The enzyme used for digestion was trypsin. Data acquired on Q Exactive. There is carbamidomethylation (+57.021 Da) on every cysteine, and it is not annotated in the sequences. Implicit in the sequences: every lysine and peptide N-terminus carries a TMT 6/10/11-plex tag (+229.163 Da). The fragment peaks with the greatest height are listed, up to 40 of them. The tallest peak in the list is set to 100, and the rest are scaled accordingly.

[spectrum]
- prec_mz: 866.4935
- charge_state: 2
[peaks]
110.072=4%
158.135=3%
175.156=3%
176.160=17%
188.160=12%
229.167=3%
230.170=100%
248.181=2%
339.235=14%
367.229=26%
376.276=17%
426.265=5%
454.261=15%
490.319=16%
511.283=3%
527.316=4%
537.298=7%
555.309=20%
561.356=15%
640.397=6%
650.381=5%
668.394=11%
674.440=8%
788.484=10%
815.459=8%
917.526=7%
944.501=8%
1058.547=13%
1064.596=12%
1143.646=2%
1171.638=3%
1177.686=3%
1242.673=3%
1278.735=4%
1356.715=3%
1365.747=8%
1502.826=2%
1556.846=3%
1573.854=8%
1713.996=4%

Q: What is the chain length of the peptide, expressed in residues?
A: Number of residues: 11.

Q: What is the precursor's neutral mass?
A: 1730.972 Da, found by subtracting 1.00728 from the m/z and multiplying the difference by 2.

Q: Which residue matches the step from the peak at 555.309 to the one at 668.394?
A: The gap comes to 113.085. The residue that fits is leucine or isoleucine (L/I), residue mass 113.084.

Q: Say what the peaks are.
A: {"tag ion": 230.17, "b1": 367.23, "b3": 555.31, "y1": 376.28, "y2": 490.32, "b2": 454.26, "y3": 561.36, "a1": 339.24, "b7": 1058.55, "y7": 1064.60, "b4": 668.39, "y5": 788.48, "y10": 1365.75, "b6": 944.50, "b5": 815.46, "y4": 674.44, "y6": 917.53, "b3-H2O": 537.30, "a4": 640.40, "a2": 426.27, "b4-H2O": 650.38, "y9": 1278.74, "immonium H": 110.07, "a3": 527.32, "b8": 1171.64, "b9": 1242.67, "y8": 1177.69, "b10": 1356.72}

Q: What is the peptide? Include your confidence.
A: HSTIFENLANK
Match probability: 99%

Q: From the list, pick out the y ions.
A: y1, y2, y3, y4, y5, y6, y7, y8, y9 and y10.

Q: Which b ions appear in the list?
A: b1, b2, b3, b4, b5, b6, b7, b8, b9 and b10.

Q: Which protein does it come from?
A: Serotransferrin (TF, P02787), residues 226 to 236.